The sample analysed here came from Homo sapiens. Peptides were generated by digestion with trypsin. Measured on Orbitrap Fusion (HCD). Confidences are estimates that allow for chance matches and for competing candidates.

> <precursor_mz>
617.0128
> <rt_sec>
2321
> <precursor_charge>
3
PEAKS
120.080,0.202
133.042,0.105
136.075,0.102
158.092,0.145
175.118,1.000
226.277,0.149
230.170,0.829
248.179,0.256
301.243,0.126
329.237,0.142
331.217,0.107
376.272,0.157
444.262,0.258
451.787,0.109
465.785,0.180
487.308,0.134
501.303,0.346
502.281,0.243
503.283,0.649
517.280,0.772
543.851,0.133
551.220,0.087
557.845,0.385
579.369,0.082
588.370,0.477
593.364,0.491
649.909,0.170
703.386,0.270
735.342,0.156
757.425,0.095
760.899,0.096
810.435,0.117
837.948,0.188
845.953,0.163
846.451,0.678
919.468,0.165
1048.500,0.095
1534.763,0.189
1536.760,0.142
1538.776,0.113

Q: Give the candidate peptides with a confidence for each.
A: (+229.16)-VDK(+229.16)EALALC(+57.02)TDR - 0.99

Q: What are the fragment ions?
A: imm(C(cam)) at 133.04 | y1-NH3 at 158.09 | y1 at 175.12 | whole tag at 230.17 | a1 at 301.24 | b1 at 329.24 | b2 at 444.26 | b4^2 at 465.79 | K(+229.16)E internal at 487.31 | b5^2 at 501.30 | y4 at 551.22 | b6^2 at 557.85 | b7^2 at 593.36 | b8^2 at 649.91 | y10^2 at 703.39 | y6 at 735.34 | y11^2 at 760.90 | b11^2 at 837.95 | y8 at 919.47 | y9 at 1048.50

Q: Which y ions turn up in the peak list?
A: y1, y4, y6, y8, y9, y10 and y11.

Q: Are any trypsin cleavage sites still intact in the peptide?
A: Count: 1. Location: after K3.